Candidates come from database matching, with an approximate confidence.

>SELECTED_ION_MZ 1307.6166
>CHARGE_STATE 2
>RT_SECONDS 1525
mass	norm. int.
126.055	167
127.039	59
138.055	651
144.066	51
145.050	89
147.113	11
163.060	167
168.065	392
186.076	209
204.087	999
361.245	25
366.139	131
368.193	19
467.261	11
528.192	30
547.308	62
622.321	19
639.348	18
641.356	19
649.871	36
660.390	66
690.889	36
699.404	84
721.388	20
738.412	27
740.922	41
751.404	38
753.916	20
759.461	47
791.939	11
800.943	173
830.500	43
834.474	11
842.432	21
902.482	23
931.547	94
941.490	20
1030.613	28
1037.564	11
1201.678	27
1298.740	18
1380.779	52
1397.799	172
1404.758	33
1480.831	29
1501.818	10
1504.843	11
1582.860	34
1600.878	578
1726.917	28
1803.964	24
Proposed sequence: VPGN(+1216.42)VTAVLGETLK
Probability correct: 90%
Modified residues: an N-glycan of composition HexNAc2Hex5 on N4
Theoretical neutral mass: 2613.2154 Da
Error: +1.2 ppm
Matched intensity: 83%
Cleavages seen: 10 of 13
Protein: Polymeric immunoglobulin receptor (PIGR, P01833)
Neutral mass: 2613.219 Da
Stretches of unproven order: G3-N4, G10-E11, T12-L13
Peaks accounted for: y(1) (147.113) | y(3) (361.245) | y(5) (547.308) | y(6) (660.390) | y(7) (759.461) | y(8) (830.500) | y(9) (931.547) | y(10) (1030.613) | y(12) (1201.678) | y(13) (1298.740) | y(13)(2+) (649.871) | b(4) (368.193) | b(5) (467.261) | b(7) (639.348) | b(8) (738.412) | b(11) (1037.564) | y(13)-NH3(2+) (641.356) | b(7)-NH3 (622.321) | b(8)-NH3 (721.388) | b(9)-NH3 (834.474) | HexNAc fragment oxonium (138.055) | HexNAc fragment oxonium (144.066) | HexNAc-2H2O oxonium (168.065) | HexNAc-H2O oxonium (186.076) | HexNAc oxonium (204.087) | HexHexNAc oxonium (366.139) | Hex2HexNAc oxonium (528.192) | Y0(2+) (699.404) | Y1(2+) (800.943) | Y2(2+) (902.482) | Y0 (1397.799) | Y1 (1600.878) | Y2 (1803.964)

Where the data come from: The biological source of the sample is Homo sapiens. Sample details: material: sputum. Peptides were generated by digestion with trypsin. Measurements were performed with Q Exactive HF as the instrument.